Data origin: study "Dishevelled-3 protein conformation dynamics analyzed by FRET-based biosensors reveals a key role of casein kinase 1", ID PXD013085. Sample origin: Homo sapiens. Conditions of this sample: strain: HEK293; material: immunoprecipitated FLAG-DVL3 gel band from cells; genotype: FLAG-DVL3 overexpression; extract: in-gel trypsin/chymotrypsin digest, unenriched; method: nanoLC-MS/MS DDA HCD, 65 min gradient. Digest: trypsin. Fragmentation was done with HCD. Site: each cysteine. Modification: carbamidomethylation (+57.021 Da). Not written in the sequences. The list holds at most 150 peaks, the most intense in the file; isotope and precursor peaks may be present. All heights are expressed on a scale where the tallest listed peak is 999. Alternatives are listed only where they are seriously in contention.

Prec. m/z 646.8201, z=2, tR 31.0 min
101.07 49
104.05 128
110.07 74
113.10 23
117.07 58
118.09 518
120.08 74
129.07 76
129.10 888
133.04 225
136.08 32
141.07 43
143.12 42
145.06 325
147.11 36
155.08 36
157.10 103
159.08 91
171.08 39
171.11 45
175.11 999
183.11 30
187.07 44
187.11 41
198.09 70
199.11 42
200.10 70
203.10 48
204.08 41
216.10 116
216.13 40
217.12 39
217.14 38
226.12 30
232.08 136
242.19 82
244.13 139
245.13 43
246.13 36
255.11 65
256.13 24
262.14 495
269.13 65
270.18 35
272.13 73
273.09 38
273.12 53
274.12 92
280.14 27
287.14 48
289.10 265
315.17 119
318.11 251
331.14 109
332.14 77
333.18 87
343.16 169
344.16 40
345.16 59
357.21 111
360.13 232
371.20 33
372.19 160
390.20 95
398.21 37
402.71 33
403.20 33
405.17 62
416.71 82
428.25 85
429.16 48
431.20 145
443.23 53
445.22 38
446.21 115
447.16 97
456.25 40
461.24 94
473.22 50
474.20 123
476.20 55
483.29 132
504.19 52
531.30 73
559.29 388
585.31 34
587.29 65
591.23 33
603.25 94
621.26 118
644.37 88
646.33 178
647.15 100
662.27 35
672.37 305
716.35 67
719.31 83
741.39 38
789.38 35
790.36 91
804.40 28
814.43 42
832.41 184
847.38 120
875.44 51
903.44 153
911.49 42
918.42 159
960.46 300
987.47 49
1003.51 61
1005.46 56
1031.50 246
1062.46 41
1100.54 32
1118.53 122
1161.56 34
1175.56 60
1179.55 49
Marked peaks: y1 +V (118.09), y2 +G (175.11), y3 +S (262.14), y4 +A (333.18), y5 +G (390.20), y6 +A (461.24), y7 +C (621.26), y12 (1179.55), b2 +IK (242.19), b3 +D (357.21), b4 +A (428.25), b5 +M (559.29), b6 +I (672.37), b7 +C (832.41), b7++ (416.71), b8 +A (903.44), b9 +G (960.46), b10 +A (1031.50), b11 +S (1118.53), b12 +G (1175.56), y2-H2O (157.10), y3-H2O (244.13), y4-H2O (315.17), y5-H2O (372.19), y6-H2O (443.23), y7-H2O (603.25), y9-H2O (847.38), y10-H2O (918.42), a5 (531.30), a8 (875.44), a10 (1003.51), int. AG-CO (101.07), int. SG-CO (117.07), int. AG (129.07), int. AS-H2O (141.07), int. SG (145.06), int. AS (159.08), int. DA (187.07), int. GAS-H2O (198.09), int. AGA (200.10), int. CA-CO (204.08), int. GAS (216.10), int. MI-CO (217.14), int. CA (232.08), int. MI (245.13), int. IC-CO (246.13), int. GASG (273.12), int. IC (274.12), int. AGAS (287.14), int. CAG (289.10), int. DAM (318.11), int. ICA (345.16), int. CAGA (360.13), int. DAMI (431.20), int. KDAM (446.21), int. AMIC (476.20), Imm-M (104.05), Imm-C(cam) (133.04)
Candidate sequences:
1. IKDAMICAGASGV - 99%
Modifications: only the fixed ones
Formula: C53H93N15O18S2
Mass error: -0.6 ppm
Matched intensity: 67%
From protein: Chymotrypsinogen A (P00766)
Position in protein: 176-188
Neutral mass: 1291.626 Da
Termini: one end was not made by the enzyme
Order taken from the database: none